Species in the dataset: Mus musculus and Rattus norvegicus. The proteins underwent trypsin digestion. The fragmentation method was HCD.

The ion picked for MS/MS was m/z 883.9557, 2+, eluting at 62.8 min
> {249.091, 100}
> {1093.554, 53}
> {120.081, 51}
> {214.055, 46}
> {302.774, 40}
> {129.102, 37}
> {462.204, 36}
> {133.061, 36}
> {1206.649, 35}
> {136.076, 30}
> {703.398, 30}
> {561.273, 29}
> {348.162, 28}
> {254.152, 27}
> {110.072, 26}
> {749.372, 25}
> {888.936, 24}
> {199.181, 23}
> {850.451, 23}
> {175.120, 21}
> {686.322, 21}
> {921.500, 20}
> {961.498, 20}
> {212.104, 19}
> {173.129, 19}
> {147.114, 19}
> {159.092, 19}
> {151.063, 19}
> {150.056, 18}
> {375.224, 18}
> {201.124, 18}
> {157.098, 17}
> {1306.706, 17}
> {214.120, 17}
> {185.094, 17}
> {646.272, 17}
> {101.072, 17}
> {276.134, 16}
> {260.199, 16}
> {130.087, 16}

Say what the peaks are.
y1 +K at 147.114 | y3 +VE at 375.224 | y7 at 703.398 | y8 +F at 850.451 | y9 +A at 921.500 | y11 +GD at 1093.554 | y12 +L at 1206.649 | b2 +TM[Oxidation] at 249.091 | b3 +V at 348.162 | b4 +N at 462.204 | b5 +V at 561.273 | y1-H2O at 129.102 | y1-NH3 at 130.087 | b2-CH4SO at 185.094 | internal VN at 214.120 | internal AFG at 276.134 | imm(F) at 120.081

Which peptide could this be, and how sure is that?
TM[Oxidation]VNVLGDAFGTGIVEK, 99%

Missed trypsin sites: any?
There are none.

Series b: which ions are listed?
b2, b3, b4 and b5.

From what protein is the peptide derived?
Excitatory amino acid transporter 3 (Slc1a1, P51906, Mus musculus), residues 447 to 463 (other genes whose proteins hold it: 1).

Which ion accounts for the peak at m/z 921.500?
Assignment for m/z 921.500: y9, i.e. the last 9 residues (AFGTGIVEK), charge 1+.